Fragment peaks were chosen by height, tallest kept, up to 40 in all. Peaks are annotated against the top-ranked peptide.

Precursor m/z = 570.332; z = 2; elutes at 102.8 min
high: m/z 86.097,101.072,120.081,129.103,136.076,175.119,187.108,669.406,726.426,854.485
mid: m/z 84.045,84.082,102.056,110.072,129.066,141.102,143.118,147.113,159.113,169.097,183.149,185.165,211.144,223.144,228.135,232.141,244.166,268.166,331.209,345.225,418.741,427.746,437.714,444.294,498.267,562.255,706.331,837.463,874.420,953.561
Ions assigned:
  84.05 Imm-Q-NH3
  86.10 Imm-L/I
  101.07 Imm-Q
  159.11 a2
  169.10 b2-H2O
  175.12 y1
  187.11 b2
  228.14 int(VQ)
  232.14 y2
  268.17 b3-H2O
  331.21 y3
  427.75 y8^2
  444.29 y4
  669.41 y6
  726.43 y7
  837.46 y8-NH3
  854.49 y8
  953.56 y9
Sequence: VSVQGPQLVGR
Chance of being right: 99%
Mods: none
Theoretical neutral mass: 1138.6459 Da
Matched intensity: 58%
Bonds covered: 8 of 10
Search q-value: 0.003
Residues whose order the peaks leave open: V1-S2, P6-Q7

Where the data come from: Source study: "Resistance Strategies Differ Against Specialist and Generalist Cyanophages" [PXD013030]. The peptides result from digestion with trypsin. Mass spectrometer Q Exactive, fragmentation HCD.